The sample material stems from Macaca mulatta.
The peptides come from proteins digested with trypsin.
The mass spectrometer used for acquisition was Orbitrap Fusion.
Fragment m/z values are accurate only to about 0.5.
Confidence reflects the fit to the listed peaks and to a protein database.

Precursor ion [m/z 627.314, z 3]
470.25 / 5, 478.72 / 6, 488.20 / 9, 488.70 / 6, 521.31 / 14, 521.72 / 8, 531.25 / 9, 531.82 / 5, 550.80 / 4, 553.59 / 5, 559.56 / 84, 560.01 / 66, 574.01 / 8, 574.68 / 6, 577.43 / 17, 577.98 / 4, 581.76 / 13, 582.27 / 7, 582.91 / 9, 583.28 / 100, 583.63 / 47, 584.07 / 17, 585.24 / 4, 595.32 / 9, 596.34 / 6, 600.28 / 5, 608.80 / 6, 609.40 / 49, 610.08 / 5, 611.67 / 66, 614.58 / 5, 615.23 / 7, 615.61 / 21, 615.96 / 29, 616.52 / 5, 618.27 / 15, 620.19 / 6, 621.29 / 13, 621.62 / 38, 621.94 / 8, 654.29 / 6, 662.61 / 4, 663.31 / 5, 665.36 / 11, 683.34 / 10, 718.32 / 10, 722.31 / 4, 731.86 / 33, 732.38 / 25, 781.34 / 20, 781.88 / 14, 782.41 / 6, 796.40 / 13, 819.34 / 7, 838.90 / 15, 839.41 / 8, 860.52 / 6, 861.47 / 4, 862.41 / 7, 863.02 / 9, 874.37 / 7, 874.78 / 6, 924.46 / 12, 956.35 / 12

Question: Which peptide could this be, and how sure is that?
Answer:
1) [+304.2071]-GSFSIQHTYHVDAN (prob. 99%)

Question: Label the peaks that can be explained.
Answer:
  583.28 b13+++
  559.56 b12+++
  621.62 precursor-H2O+++
  731.86 b10++
  781.34 b11++
  838.90 b12++
  581.76 b8++
  796.40 b5
  924.46 b6
  956.35 y8
  665.36 b4-H2O
  718.32 y6
  683.34 b4
  531.25 b7++
  819.34 y7
  478.72 y8++
  663.31 b9++

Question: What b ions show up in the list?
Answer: b4, b5, b6, b7, b8, b9, b10, b11, b12 and b13.

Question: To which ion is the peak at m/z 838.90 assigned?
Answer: Identity of m/z 838.90: b12++ - the first 12 residues (GSFSIQHTYHVD), charge 2+.

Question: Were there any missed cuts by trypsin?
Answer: None.

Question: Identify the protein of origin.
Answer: Semenogelin-2 (SEMG2, Q95196), residues 61 to 74; number of other genes with the same peptide: 3.